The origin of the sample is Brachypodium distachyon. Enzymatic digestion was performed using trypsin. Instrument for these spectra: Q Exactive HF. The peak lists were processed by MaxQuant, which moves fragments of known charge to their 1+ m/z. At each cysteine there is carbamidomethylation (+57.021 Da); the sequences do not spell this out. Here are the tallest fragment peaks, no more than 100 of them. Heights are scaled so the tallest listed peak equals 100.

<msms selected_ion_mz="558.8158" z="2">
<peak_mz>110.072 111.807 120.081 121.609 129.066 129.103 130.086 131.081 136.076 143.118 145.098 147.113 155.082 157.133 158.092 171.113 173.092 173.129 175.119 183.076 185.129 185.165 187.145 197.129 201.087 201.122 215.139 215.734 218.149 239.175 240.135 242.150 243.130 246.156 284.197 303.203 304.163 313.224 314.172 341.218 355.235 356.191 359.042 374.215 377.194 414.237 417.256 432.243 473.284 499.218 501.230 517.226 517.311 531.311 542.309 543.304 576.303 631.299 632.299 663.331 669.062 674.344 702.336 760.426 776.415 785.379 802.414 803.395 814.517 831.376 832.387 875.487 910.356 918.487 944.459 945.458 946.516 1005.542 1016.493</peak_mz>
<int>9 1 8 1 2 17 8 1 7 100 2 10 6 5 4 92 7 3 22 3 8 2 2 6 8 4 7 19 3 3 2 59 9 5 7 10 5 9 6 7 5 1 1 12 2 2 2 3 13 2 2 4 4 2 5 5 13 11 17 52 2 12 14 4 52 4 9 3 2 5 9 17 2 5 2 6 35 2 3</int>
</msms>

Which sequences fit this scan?
#1 AVAVLSGSEGVK (99%)

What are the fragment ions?
143.118  a2
171.113  b2
242.150  b3
663.331  y7
776.415  y8
946.516  y10
129.103  y1-H2O
875.487  y9
576.303  y6
147.113  y1
303.203  y3
313.224  a4
130.086  y1-NH3
284.197  internal AVL
341.218  b4
201.122  internal LS
432.243  y4
173.129  internal LS-CO
414.237  y4-H2O

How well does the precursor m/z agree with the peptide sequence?
Theoretical m/z 558.8166; mass error -1.4 ppm.

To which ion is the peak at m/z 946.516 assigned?
The ion observed at m/z 946.516 is y10. It represents the last 10 residues (AVLSGSEGVK), charge 1+.

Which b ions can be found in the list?
b2, b3 and b4.

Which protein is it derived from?
Superoxide dismutase [Cu-Zn] (LOC100840092, I1GRB8), residues 4 to 15.